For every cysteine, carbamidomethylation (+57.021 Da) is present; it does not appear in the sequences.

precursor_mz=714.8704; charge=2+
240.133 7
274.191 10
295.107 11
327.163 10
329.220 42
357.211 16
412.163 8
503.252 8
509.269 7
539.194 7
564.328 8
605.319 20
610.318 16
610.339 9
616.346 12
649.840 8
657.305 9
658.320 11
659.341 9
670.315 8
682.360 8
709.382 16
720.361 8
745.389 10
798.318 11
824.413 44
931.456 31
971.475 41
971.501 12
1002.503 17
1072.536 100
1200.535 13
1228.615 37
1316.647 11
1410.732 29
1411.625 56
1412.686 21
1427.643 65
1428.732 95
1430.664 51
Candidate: ISGVTFN(+0.98)VTGFSAK
Confidence in the match: firm, 99%
PTMs: deamidation on N7
Elemental formula: C65H101N15O21
Theoretical neutral mass: 1427.7296 Da
Precursor mass error: -2.4 ppm
Explained intensity: 46%
Peaks accounted for:
- 240.13: b3-H2O
- 357.21: b4
- 509.27: y5
- 605.32: b6
- 610.32: y6
- 658.32: y13 2+
- 709.38: y7
- 720.36: b7
- 824.41: y8
- 971.48: y9
- 1072.54: y10
- 1228.62: y12
- 1428.73: precursor

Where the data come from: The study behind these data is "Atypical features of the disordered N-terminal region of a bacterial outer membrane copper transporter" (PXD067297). Species: Caulobacter vibrioides NA1000. Experimental condition: strain: NA1000; medium: PYE. The protease here was trypsin. Instrument used: timsTOF Pro.